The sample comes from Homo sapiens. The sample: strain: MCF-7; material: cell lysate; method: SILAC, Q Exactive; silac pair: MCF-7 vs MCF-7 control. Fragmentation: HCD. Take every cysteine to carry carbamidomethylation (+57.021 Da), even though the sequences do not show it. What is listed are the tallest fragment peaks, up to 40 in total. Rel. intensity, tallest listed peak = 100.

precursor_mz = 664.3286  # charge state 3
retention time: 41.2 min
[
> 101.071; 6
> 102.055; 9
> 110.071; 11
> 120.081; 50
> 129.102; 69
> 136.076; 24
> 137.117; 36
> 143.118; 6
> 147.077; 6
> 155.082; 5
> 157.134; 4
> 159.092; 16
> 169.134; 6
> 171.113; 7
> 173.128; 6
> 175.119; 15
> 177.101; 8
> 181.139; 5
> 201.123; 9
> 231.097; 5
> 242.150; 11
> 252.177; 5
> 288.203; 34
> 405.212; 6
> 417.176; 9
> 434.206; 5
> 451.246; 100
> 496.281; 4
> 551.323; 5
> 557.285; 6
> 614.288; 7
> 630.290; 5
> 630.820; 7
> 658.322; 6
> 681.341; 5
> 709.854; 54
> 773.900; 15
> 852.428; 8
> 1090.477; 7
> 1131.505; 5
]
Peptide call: [Gln->pyro-Glu]-QEGFKGTFPDAREQEIR [confident, 99%]
PTMs: cyclisation to pyroglutamate on the N-terminus; Molecular formula: C87H131N25O29; Calculated mass: 1989.9545 Da; Precursor error: +4.8 ppm; Cleavages seen: 8 of 16; Protein match: Non-POU domain-containing octamer-binding protein (NONO, Q15233); Protein positions: 367-383; Species: Homo sapiens; Precursor neutral mass: 1989.964 Da; Residues whose order the peaks leave open: Q1-F4, P9-D10, A11-E15
What each peak is:
ion	m/z
imm Q	101.07
imm E	102.06
imm F	120.08
y1	175.12
y2	288.20
y7++	451.25
y9++	557.29
b6	630.29
y10++	630.82
p-H2O+++	658.32
y11++	681.34
y12++	709.85
y13++	773.90
b10	1090.48